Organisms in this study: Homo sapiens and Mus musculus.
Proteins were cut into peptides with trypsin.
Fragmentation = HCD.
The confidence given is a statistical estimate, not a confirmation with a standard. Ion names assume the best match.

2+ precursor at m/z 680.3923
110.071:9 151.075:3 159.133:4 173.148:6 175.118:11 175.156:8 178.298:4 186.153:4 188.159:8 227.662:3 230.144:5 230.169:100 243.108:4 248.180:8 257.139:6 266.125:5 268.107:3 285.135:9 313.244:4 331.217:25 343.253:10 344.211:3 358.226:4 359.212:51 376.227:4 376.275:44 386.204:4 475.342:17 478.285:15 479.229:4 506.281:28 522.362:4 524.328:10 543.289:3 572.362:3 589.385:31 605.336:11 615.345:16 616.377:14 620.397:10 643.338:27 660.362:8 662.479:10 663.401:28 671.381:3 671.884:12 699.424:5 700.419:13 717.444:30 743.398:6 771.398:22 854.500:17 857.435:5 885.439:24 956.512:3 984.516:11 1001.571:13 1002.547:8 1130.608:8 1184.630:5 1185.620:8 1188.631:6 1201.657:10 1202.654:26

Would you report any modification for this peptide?
Yes - a TMT 6/10/11-plex tag on the N-terminus and a TMT 6/10/11-plex tag on K7.

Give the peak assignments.
376.275 y1 +K[TMT6plex] | 475.342 y2 +V | 589.385 y3 +N | 717.444 y4 +Q | 854.500 y5 +H | 1001.571 y6 +F | 359.212 b1 +[TMT6plex]-E | 506.281 b2 +F | 643.338 b3 +H | 771.398 b4 +Q | 386.204 b4^2 | 885.439 b5 +N | 984.516 b6 +V | 572.362 y3-NH3 | 700.419 y4-NH3 | 331.217 a1 | 478.285 a2 | 615.345 a3 | 743.398 a4 | 956.512 a6 | 671.381 parent-H2O^2 | 671.884 parent-NH3^2 | 243.108 internal-QN | 257.139 internal-FH-CO | 266.125 internal-HQ | 285.135 internal-FH | 110.071 imm. H | 230.169 cleaved tag

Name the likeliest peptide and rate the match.
[TMT6plex]-EFHQNVK[TMT6plex] (prob. 0.99)

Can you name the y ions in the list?
y1, y2, y3, y4, y5 and y6.

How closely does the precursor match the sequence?
-0.9 ppm, based on a calculated m/z of 680.3929.

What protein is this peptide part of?
Cysteine and histidine-rich domain-containing protein 1 (Chordc1, Q9D1P4, Mus musculus), residues 275 to 281.

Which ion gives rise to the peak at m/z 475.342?
The identity of the m/z 475.342 peak is y2: the last 2 residues (VK), charge 1+.